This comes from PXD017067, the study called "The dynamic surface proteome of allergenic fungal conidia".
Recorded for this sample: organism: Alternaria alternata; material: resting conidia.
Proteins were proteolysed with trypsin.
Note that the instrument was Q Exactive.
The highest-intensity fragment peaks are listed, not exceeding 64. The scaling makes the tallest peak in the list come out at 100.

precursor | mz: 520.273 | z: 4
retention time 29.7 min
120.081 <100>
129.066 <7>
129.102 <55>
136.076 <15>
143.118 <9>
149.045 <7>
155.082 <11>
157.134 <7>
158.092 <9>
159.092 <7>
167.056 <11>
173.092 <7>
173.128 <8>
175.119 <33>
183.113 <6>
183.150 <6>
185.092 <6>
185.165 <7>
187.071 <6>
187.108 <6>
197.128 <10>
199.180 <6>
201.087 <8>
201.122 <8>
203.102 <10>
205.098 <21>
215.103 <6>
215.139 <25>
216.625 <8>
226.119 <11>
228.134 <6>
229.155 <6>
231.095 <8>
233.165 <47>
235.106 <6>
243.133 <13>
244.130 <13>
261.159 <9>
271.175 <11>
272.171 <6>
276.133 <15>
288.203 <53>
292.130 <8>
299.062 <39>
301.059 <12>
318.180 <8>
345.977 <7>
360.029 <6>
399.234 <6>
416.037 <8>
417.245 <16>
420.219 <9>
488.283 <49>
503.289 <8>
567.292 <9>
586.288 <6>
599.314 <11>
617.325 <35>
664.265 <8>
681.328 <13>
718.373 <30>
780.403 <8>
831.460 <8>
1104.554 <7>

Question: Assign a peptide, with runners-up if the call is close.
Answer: LFGAVDKDKSGELTEAELR
Match probability: 99%
Not ruled out: none close

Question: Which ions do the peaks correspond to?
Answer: 120.081 immonium F, 129.066 internal-GA, 158.092 y1-NH3, 173.092 internal-EA-CO, 175.119 y1, 187.071 internal-GE, 187.108 internal-VD-CO, 197.128 internal-LT-H2O, 201.087 internal-EA, 205.098 internal-FG, 215.103 internal-VD, 215.139 internal-LT, 228.134 internal-GAV, 233.165 a2, 243.133 internal-EL, 244.130 internal-DK, 261.159 b2, 271.175 y2-NH3, 276.133 internal-FGA, 288.203 y2, 318.180 b3, 399.234 y3-H2O, 417.245 y3, 488.283 b5, 599.314 y5-H2O, 617.325 y5, 718.373 y6, 831.460 y7, 1104.554 y10
Further peaks fit a co-eluting peptide: HNDVDTVVNFASSR [z=3] - 420.219 y4, 567.292 y5, 681.328 y6, 780.403 y7